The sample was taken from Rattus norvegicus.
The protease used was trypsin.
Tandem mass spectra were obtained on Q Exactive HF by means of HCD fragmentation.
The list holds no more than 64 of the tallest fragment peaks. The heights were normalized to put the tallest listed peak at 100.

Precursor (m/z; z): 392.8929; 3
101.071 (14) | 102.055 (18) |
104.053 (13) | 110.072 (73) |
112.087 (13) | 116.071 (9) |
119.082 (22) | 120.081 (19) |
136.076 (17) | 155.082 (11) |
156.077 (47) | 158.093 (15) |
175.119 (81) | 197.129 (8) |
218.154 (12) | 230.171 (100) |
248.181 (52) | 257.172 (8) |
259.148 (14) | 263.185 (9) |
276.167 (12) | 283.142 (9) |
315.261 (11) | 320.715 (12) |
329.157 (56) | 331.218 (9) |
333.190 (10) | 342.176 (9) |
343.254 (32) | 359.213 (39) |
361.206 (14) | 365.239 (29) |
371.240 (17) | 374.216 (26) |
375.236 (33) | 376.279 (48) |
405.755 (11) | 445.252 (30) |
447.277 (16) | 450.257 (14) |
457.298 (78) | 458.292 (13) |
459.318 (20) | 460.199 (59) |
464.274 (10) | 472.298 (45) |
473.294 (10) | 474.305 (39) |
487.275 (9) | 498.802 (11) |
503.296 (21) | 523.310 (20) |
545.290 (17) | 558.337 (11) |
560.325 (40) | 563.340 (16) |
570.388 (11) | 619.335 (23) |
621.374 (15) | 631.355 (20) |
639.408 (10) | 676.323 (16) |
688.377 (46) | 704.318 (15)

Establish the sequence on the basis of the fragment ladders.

Taking the precursor at m/z 392.8929 with its charge of 3+, we get a neutral mass of 1175.657 Da.

y ions, from the C-terminus, starting at water plus a proton (19.018):
y1 175.119: +156.101 = R
y3 374.216: +199.097 = a mass that would fit A + Q
y4 445.252: +71.036 = A
y5 558.337: +113.085 = L/I
MH+ - last y ion: 618.33 = a gap of unknown composition

b series, N-terminal residue first, counted from a proton (1.007):
b1 359.213: +358.206 = E with the terminal +229.16
b2 472.298: +113.085 = L/I
b3 619.335: +147.037 = M(+15.99)

What the steps support is [+229.1629]-ELM[+15.9949]LA<199.097>R; they leave the rest open. L stands for leucine or isoleucine, which have the same mass.

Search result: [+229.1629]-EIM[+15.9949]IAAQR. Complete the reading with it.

The gap of 199.097 is AQ, calculated 199.096.
Its calculated mass is 1175.654 Da, and the precursor gives 1175.657.

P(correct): 99%
Annotated peaks: immonium Q at 101.071, immonium E at 102.055, immonium M at 104.053, immonium R-NH3 at 112.087, y1-NH3 at 158.093, y1 at 175.119, intact tag at 230.171, a1 at 331.218, b1 at 359.213, y3 at 374.216, y4 at 445.252, b2 at 472.298, y5 at 558.337, b3 at 619.335